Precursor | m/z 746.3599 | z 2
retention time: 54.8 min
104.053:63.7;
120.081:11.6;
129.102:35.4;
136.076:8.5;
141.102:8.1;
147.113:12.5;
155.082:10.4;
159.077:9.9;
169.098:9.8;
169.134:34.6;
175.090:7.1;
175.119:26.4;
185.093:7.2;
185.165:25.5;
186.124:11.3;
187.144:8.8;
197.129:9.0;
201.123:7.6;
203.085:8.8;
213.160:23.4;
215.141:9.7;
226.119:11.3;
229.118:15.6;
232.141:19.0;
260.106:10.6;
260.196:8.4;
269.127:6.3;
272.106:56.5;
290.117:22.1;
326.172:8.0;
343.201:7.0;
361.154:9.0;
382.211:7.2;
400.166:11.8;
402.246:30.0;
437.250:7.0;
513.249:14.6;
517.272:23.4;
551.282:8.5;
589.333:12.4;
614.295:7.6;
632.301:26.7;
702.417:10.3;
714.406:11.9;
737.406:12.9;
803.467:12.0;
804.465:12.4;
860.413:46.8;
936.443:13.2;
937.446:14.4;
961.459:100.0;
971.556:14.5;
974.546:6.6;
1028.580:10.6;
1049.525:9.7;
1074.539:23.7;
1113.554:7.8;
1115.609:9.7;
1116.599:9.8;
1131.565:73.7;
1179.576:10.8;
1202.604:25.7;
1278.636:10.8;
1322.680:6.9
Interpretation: GTMAGLTLDN(deam)DAVGR
Estimated probability: 99%
Modified residues: deamidation on N10 | Calculated mass: 1490.7035 Da | Backbone bonds with an ion: 11 of 14 | Organism: Myxococcus xanthus
Assignments:
mz,ion
961.46,y9
1131.57,y11
104.05,imm. M
272.11,b3-H2O
860.41,b9
402.25,y4
632.30,b7
175.12,y1
1202.60,y12
1074.54,y10
517.27,y5
290.12,b3
232.14,y2
229.12,internal-LD
513.25,b6-H2O
400.17,b5-H2O
260.11,internal-MAG
159.08,b2
215.14,internal-LT
361.15,b4
197.13,internal-LT-H2O
187.14,internal-LT-CO
203.09,internal-MA
1113.55,y11-H2O
614.30,b7-H2O
201.12,internal-LD-CO
175.09,internal-MA-CO

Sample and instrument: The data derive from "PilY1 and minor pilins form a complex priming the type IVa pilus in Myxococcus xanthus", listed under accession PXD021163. Derived from Myxococcus xanthus DK 1622. Proteolysis was carried out with trypsin. Data acquired on Q Exactive.